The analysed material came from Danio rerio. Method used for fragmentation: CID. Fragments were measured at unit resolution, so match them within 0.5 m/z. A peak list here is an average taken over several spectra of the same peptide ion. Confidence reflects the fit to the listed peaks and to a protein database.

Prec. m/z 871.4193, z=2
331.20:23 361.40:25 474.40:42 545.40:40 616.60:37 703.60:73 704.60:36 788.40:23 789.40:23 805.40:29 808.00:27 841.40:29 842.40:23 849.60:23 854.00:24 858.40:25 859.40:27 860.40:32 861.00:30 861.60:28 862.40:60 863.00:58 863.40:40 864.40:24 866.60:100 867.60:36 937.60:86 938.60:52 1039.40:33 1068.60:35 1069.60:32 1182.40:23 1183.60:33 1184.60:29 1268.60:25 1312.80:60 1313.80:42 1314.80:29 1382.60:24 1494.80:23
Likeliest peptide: TNDVEDMAYSAALLTK
Certainty: 99%
Bonds covered: 12 of 15; Residues the ladder does not order: T1-D3, T15-K16
Peak labels: b3 = 331.20 | y3 = 361.40 | y4 = 474.40 | y5 = 545.40 | y6 = 616.60 | y7 = 703.60 | y7 iso1 = 704.60 | b7-NH3 = 788.40 | b7 = 805.40 | y8-NH3 = 849.60 | b8-H2O = 858.40 | b8-NH3 = 859.40 | prec-H2O++ = 862.40 | y8 = 866.60 | y8 iso1 = 867.60 | y9 = 937.60 | y9 iso1 = 938.60 | b9 = 1039.40 | y10 = 1068.60 | y11 = 1183.60 | y11 iso1 = 1184.60 | b12 = 1268.60 | y12 = 1312.80 | y12 iso1 = 1313.80 | b14 = 1494.80